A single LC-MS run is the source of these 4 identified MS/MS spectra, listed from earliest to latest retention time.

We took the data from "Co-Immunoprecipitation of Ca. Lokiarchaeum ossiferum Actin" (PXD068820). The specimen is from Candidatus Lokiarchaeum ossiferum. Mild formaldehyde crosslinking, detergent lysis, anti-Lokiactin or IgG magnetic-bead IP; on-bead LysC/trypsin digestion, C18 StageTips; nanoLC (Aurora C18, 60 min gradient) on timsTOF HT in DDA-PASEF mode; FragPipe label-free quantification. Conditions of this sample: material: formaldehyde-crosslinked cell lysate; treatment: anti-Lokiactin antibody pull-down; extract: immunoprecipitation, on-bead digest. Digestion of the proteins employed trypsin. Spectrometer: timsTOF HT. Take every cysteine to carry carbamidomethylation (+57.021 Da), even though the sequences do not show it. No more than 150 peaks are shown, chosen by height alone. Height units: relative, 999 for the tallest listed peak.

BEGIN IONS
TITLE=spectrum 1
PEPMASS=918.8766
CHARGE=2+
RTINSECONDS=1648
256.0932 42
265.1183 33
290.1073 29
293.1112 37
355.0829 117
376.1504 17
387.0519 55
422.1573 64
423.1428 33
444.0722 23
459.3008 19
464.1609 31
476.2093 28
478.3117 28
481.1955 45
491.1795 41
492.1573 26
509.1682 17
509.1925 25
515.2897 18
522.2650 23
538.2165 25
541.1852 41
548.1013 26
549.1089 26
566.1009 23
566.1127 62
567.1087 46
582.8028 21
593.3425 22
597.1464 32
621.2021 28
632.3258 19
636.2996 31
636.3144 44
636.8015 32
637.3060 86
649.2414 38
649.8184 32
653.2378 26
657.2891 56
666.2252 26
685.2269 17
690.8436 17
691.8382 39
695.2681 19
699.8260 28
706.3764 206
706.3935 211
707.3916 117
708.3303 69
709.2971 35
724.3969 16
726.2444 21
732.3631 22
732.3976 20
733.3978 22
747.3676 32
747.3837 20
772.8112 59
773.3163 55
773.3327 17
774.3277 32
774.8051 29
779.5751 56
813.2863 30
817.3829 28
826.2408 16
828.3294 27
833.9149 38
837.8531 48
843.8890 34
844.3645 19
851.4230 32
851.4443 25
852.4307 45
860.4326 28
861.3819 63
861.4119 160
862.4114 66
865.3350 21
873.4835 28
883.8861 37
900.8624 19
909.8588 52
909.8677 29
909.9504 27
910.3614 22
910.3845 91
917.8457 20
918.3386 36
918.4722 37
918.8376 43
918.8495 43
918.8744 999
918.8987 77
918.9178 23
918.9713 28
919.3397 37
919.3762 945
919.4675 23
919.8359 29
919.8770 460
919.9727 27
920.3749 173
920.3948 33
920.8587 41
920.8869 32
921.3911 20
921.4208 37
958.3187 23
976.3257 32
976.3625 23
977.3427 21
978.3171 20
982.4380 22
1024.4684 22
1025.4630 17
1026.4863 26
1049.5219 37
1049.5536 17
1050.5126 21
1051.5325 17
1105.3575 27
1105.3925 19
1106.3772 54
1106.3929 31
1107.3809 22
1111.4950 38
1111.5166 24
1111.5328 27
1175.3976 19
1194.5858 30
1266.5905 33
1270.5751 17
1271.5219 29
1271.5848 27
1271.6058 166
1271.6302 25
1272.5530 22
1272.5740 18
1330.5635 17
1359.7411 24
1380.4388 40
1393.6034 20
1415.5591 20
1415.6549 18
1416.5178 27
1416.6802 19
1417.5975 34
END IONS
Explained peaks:
732.3631 → y7
861.4119 → y8 +E
1024.4684 → y9 +Y
1111.5166 → y10 +S
1271.5219 → y11 +C
1415.5591 → y13 +SG
772.8112 → y14(2+) +E
293.1112 → b2 +YE
422.1573 → b3 +E
509.1925 → b4 +S
726.2444 → b6 +GC
813.2863 → b7 +S
976.3257 → b8 +Y
1105.3575 → b9 +E
844.3645 → y8-NH3
828.3294 → y15-H2O(2+)
491.1795 → b4-H2O
958.3187 → b8-H2O
265.1183 → a2
909.8677 → parent-H2O(2+)
918.8744 → parent(2+)
773.3163 → y14(2+) iso1
862.4114 → y8 iso1
910.3614 → parent-H2O(2+) iso1
1025.4630 → y9 iso1
Sequences that fit:
  YEESGCSYECGGPITK, 99%
Formula: C76H113N19O30S2; Intensity explained: 24%; Protein match: HTH asnC-type domain-containing protein (NEF87_001996, A0ABY6HQK2)

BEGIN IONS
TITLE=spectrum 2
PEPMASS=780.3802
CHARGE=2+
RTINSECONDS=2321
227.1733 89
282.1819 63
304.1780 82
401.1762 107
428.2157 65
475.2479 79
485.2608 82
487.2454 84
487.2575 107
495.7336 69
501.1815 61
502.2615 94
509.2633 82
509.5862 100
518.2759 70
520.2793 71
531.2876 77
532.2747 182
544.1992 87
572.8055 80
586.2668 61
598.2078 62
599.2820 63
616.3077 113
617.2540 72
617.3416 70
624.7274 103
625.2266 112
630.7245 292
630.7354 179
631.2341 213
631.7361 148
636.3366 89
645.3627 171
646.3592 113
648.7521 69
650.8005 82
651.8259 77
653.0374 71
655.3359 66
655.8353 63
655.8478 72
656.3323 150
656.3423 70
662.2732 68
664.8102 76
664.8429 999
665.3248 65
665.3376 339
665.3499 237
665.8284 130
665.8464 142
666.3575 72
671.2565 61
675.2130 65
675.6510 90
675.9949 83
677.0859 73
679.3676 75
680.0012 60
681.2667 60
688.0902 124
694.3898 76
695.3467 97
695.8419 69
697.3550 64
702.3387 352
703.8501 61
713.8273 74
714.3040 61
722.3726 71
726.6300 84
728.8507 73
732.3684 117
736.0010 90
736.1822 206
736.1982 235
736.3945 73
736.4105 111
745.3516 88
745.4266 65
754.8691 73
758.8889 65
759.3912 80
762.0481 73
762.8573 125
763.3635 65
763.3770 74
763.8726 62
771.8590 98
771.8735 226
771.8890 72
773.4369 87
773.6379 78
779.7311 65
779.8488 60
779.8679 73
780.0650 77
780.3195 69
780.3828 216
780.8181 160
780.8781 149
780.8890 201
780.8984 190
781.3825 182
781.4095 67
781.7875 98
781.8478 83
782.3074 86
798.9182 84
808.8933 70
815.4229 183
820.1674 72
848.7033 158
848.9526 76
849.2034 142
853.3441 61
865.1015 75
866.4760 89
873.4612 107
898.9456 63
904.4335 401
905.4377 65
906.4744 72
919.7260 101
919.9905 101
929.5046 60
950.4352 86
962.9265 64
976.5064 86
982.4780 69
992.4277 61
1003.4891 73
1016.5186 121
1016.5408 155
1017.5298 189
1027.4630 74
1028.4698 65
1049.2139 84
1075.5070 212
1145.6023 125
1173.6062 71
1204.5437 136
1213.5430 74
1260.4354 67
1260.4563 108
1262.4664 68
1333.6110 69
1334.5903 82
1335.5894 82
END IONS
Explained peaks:
487.2454 → y4
702.3387 → y6 +NT
815.4229 → y7 +L
1075.5070 → y9 +ME
1204.5437 → y10 +E
1333.6110 → y11 +E
227.1733 → b2 +LI
485.2608 → b4 +EE
616.3077 → b5 +M
745.3516 → b6 +E
771.8735 → parent-NH3(2+)
780.3828 → parent(2+)
780.8781 → parent(2+) iso1
780.8890 → parent(2+) iso1
781.3825 → parent(2+) iso2
Sequences that fit:
  LIEEMELNTPNEK, 90%
Formula: C66H110N16O25S; Intensity explained: 15%; Protein match: Uncharacterized protein (NEF87_000716, A0ABY6HPG4)
Looks chimeric with: DDPSQSANVLGEAQK, 2+, precursor 779.87. Ions: y4 475.2479, y5 532.2747, y9 929.5046, y10 1016.5408, b10 1027.4630

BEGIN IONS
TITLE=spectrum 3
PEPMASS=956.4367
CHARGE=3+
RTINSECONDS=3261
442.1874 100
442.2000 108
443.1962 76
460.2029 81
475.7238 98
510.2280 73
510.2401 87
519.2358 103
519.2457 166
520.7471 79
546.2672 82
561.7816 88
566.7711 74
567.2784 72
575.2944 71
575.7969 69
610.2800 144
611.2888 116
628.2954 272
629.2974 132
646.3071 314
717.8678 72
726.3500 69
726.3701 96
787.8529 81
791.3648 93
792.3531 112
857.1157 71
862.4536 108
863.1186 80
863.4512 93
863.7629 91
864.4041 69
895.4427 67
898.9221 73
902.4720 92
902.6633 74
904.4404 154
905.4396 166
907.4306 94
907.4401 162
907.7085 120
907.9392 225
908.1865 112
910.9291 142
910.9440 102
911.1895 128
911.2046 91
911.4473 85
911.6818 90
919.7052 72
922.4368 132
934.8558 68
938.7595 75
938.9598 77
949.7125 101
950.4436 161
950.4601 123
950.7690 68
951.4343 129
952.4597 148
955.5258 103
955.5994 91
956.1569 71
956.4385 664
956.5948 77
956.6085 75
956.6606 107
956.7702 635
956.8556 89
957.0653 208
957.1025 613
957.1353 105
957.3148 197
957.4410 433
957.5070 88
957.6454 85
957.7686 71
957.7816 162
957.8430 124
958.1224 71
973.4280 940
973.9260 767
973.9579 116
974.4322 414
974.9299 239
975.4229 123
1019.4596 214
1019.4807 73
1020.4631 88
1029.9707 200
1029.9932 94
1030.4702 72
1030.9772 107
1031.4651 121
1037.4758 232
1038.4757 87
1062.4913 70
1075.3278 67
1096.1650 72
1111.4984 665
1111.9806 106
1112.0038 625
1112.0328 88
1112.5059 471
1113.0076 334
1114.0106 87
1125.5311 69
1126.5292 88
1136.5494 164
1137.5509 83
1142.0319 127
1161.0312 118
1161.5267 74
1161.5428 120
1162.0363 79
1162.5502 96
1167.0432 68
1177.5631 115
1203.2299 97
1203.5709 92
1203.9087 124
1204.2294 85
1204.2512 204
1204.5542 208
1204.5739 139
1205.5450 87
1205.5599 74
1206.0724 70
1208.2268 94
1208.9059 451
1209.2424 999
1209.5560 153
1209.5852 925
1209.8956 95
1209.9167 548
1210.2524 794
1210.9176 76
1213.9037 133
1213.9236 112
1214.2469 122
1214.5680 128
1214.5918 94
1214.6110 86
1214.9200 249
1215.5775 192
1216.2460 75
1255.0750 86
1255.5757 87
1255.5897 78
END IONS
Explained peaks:
973.4280 → y16(2+)
1029.9707 → y17(2+) +I
1111.4984 → y18(2+) +Y
1161.0312 → y19(2+) +V
1204.5542 → y20(2+) +S
1255.0750 → y21(2+) +T
460.2029 → b5
646.3071 → b7 +SV
1031.4651 → y8-NH3
442.1874 → b5-H2O
628.2954 → b7-H2O
791.3648 → b8-H2O
904.4404 → b9-H2O
950.4436 → parent-H2O(3+)
956.4385 → parent(3+)
629.2974 → b7-H2O iso1
905.4396 → b9-H2O iso1
973.9260 → y16(2+) iso1
974.4322 → y16(2+) iso2
974.9299 → y16(2+) iso3
1030.4702 → y17(2+) iso1
1030.9772 → y17(2+) iso2
1112.0038 → y18(2+) iso1
1112.5059 → y18(2+) iso2
1113.0076 → y18(2+) iso3
1161.5267 → y19(2+) iso1
1161.5428 → y19(2+) iso1
1162.0363 → y19(2+) iso2
1255.5757 → y21(2+) iso1
Sequences that fit:
  ETGATSVYIPSGMVCEHEFYAYIDK, 90%
Formula: C128H187N29O42S2; Intensity explained: 31%; Protein match: Uncharacterized protein (NEF87_004636, A0ABY6HYD1)

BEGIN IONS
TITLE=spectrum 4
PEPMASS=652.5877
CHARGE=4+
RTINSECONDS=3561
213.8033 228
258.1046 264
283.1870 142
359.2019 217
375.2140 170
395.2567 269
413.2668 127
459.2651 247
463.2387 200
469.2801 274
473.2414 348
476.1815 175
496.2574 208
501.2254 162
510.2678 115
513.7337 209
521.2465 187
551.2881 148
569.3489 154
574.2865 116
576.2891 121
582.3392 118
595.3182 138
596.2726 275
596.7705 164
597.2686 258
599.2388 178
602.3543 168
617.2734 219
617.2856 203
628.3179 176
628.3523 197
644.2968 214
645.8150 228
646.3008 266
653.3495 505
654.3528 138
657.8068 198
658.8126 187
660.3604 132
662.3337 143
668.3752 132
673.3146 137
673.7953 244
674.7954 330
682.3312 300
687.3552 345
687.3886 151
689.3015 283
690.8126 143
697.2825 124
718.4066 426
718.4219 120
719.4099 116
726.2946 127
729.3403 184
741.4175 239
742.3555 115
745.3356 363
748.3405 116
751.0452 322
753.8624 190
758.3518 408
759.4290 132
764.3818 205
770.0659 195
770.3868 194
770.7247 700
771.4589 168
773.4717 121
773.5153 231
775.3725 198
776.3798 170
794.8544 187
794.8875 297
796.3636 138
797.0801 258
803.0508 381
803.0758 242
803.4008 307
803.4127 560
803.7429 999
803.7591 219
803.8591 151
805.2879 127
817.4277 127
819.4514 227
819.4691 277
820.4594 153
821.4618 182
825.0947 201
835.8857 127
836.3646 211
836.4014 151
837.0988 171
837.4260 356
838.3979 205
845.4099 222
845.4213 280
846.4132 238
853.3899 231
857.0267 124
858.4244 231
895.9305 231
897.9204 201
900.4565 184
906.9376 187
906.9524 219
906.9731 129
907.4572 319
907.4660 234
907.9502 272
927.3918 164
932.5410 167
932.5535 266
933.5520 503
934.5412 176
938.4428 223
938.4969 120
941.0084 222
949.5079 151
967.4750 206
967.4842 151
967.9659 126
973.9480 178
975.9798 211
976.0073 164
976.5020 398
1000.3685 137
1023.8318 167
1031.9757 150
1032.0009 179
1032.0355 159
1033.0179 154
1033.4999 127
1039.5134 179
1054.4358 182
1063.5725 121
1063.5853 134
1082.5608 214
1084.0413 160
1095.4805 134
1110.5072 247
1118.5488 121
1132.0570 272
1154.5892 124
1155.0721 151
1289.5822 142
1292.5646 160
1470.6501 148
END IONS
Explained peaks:
718.4066 → y6
819.4691 → y7 +T
932.5535 → y8 +I
628.3523 → y10(2+) +HW
858.4244 → y14(2+)
906.9524 → y15(2+) +P
1032.0355 → y17(2+) +LH
1082.5608 → y18(2+) +T
751.0452 → y19(3+) +S
1154.5892 → y20(2+) +G
770.0659 → y20(3+)
803.0758 → y21(3+) +V
838.3979 → b15(2+)
1132.0570 → b20(2+)
719.4099 → y6 iso1
803.4127 → y21(3+) iso1
803.7429 → y21(3+) iso2
907.4572 → y15(2+) iso1
Sequences that fit:
  VTVGSTLHPMVDDHWITMIEVVK, 90%
Formula: C117H187N29O34S2; Intensity explained: 17%; Protein match: Desulfoferrodoxin ferrous iron-binding domain-containing protein (NEF87_000309, A0ABY6HNF0)